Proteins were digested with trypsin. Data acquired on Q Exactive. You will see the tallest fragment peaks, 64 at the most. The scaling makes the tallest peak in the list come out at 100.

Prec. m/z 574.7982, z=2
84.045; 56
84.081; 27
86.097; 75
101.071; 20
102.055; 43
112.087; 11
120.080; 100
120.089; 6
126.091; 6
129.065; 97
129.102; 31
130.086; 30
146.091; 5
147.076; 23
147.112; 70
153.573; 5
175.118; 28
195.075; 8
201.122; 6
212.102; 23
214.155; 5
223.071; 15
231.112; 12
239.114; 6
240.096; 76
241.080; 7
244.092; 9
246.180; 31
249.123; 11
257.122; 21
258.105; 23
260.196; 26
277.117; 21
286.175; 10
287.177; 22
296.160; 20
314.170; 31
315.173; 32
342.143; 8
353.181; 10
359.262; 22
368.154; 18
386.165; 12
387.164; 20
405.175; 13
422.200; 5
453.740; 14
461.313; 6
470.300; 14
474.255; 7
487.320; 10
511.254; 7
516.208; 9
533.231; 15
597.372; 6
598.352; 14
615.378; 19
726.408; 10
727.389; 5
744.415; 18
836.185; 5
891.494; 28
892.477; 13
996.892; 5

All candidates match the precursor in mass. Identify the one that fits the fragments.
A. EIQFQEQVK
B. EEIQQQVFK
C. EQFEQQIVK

(C)

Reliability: 0.99
Peak labels: [(84.05, "E-H2O immonium"), (84.08, "K-NH3 immonium"), (86.10, "L/I immonium"), (101.07, "Q immonium"), (102.06, "a1"), (120.08, "F immonium"), (129.10, "y1-H2O"), (130.09, "y1-NH3"), (147.11, "y1"), (240.10, "b2-H2O"), (241.08, "b2-NH3"), (246.18, "y2"), (249.12, "internal FE-CO"), (257.12, "internal QQ"), (258.11, "b2"), (277.12, "internal FE"), (359.26, "y3"), (368.15, "internal EQQ-H2O"), (386.17, "internal EQQ"), (387.16, "b3-H2O"), (405.18, "b3"), (487.32, "y4"), (516.21, "b4-H2O"), (533.23, "internal QFEQ"), (598.35, "y5-NH3"), (615.38, "y5"), (726.41, "y6-H2O"), (727.39, "y6-NH3"), (744.42, "y6"), (891.49, "y7")]